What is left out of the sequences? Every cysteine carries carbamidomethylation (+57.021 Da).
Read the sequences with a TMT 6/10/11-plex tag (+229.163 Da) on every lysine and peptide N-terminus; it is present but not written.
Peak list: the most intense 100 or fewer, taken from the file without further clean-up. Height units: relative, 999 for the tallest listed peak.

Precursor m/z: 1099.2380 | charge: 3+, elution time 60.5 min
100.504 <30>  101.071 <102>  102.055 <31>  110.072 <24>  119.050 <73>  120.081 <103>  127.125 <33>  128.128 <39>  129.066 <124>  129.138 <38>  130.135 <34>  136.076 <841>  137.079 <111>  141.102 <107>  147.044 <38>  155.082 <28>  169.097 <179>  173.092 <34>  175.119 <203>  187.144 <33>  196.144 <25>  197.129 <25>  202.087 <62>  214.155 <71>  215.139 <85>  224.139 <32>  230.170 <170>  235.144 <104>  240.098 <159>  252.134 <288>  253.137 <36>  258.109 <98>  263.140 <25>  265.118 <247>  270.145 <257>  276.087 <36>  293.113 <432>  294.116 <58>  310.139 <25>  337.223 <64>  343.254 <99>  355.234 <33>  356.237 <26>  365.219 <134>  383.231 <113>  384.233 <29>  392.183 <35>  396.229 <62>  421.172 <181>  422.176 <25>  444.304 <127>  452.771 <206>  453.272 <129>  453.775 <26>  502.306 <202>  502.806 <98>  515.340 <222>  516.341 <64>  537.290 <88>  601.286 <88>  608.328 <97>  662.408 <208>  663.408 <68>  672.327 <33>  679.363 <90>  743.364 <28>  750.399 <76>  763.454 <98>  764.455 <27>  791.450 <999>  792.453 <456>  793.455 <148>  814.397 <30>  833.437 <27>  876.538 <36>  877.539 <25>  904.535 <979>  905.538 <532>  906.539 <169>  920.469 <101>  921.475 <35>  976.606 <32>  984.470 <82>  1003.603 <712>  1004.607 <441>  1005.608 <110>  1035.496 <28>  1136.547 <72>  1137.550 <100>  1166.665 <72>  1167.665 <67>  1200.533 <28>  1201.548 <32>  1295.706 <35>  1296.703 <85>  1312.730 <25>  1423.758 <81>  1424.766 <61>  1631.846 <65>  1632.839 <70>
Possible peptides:
1. LTAFELVYEQIPATLITDSM(ox)AAAAM(ox)AHR 99%
PTMs: oxidation on M20 and oxidation on M25; Calculated monoisotopic mass: 3294.6831 Da; Precursor error: +2.7 ppm; Intensity explained: 83%; Backbone bonds with an ion: 15 of 27; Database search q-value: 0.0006; From protein: Methylthioribose-1-phosphate isomerase (Mri1, Q9CQT1); Location: 211-238; Protein's organism: Mus musculus; Neutral mass: 3294.692 Da; Residues the ladder does not order: I11-M20, A24-H27
Fragment annotation:
* 101.07 = imm. Q
* 102.06 = imm. E
* 110.07 = imm. H
* 120.08 = imm. F
* 127.13 = reporter
* 128.13 = reporter
* 129.14 = reporter
* 130.14 = reporter
* 136.08 = imm. Y
* 137.08 = imm. Y+i
* 141.10 = internal-PA-CO
* 155.08 = internal-TA-H2O
* 169.10 = internal-PA
* 173.09 = internal-TA
* 175.12 = y1
* 187.14 = internal-TL-CO
* 197.13 = internal-TL-H2O
* 215.14 = internal-TL
* 230.17 = whole tag
* 235.14 = internal-VY-CO
* 240.10 = internal-EQ-H2O
* 252.13 = internal-PAT-H2O
* 253.14 = internal-PAT-H2O+i
* 258.11 = internal-EQ
* 263.14 = internal-VY
* 265.12 = internal-YE-CO
* 270.15 = internal-PAT
* 293.11 = internal-YE
* 294.12 = internal-YE+i
* 343.25 = b1
* 383.23 = internal-IPAT
* 384.23 = internal-IPAT+i
* 392.18 = internal-VYE
* 421.17 = internal-YEQ
* 422.18 = internal-YEQ+i
* 444.30 = b2
* 515.34 = b3
* 516.34 = b3+i
* 537.29 = y5-CH4SO
* 601.29 = y5
* 608.33 = y6-CH4SO
* 662.41 = b4
* 663.41 = b4+i
* 672.33 = y6
* 679.36 = y7-CH4SO
* 743.36 = y7
* 750.40 = y8-CH4SO
* 763.45 = a5
* 764.46 = a5+i
* 791.45 = b5
* 792.45 = b5+i
* 793.46 = b5+2i
* 814.40 = y8
* 876.54 = a6
* 877.54 = a6+i
* 904.54 = b6
* 905.54 = b6+i
* 906.54 = b6+2i
* 984.47 = y10-CH4SO
* 1003.60 = b7
* 1004.61 = b7+i
* 1005.61 = b7+2i
* 1166.67 = b8
* 1167.67 = b8+i
* 1295.71 = b9
* 1423.76 = b10
* 1424.77 = b10+i

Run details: Sample origin: Mus musculus. Sample details: strain: C57BL/6 background; material: tibialis anterior muscle; health: mixed: healthy and Duchenne muscular dystrophy models; time: 16 weeks of age; multiplexed genotypes: wild type, mdx, mdx52 (3 mice each); fraction: IEF fraction 60. Protein digestion was performed with trypsin. The instrument in this experiment was Q Exactive; ions were fragmented by HCD.